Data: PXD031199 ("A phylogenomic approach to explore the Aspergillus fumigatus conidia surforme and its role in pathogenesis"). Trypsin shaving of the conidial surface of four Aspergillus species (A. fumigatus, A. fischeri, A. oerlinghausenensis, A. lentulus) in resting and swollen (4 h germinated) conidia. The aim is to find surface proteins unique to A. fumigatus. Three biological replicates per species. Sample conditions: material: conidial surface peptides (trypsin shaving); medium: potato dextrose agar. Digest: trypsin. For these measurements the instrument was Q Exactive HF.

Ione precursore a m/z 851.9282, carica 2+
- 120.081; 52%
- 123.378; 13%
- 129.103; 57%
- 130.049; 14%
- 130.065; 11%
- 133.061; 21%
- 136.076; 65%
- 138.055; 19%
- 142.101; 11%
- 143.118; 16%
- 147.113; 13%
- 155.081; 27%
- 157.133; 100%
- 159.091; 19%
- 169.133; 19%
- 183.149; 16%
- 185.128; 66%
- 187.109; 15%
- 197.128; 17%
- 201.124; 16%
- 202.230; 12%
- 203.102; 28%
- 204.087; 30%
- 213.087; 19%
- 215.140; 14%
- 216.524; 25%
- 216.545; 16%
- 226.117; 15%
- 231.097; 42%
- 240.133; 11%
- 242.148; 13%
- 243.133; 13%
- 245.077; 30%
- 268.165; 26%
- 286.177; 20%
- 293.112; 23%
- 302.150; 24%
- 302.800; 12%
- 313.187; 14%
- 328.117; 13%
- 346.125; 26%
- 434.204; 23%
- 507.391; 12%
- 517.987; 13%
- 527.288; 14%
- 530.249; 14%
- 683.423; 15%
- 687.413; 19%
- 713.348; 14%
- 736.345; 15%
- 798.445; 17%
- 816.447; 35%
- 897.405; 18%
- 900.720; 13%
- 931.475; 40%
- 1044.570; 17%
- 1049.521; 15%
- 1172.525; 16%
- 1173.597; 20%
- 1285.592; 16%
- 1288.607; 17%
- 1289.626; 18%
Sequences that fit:
* ALTEDEIDERLQAIS, high, 99%
PTMs: none; Formula: C71H119N19O29; Error: -0.2 ppm; Matched intensity: 32%
Peak annotations: a2 = 157.13, b2 = 185.13, y2-H2O = 201.12, b3-H2O = 268.17, b3 = 286.18, int(LQA) = 313.19, int(TED) = 346.13, b5 = 530.25, y6 = 687.41, y7-H2O = 798.45, y7 = 816.45, y8 = 931.48, y9 = 1044.57, b10 = 1172.53, y10 = 1173.60